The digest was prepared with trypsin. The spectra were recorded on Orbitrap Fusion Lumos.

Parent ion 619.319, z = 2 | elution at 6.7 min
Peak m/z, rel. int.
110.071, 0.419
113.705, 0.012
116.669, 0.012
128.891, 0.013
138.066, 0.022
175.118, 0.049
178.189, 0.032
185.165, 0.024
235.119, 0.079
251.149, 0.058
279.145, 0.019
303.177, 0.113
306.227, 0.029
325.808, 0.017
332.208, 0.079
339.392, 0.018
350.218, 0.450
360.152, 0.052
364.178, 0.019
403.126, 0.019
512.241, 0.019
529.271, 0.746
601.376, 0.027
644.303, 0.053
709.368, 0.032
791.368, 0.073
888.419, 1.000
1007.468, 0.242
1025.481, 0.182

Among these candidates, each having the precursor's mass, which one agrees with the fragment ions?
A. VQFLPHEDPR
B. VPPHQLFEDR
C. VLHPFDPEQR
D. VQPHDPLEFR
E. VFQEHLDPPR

C fits best.

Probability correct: 99%
Peak annotations: y7 at 888.419; y4 at 529.271; b3 at 350.218; imm. H at 110.071; y8-H2O at 1007.468; y8 at 1025.481; y2 at 303.177; b3-H2O at 332.208; int HP at 235.119; y6 at 791.368; int LH at 251.149; y5 at 644.303; int PFD at 360.152; y1 at 175.118; b6 at 709.368; a2 at 185.165; y4-NH3 at 512.241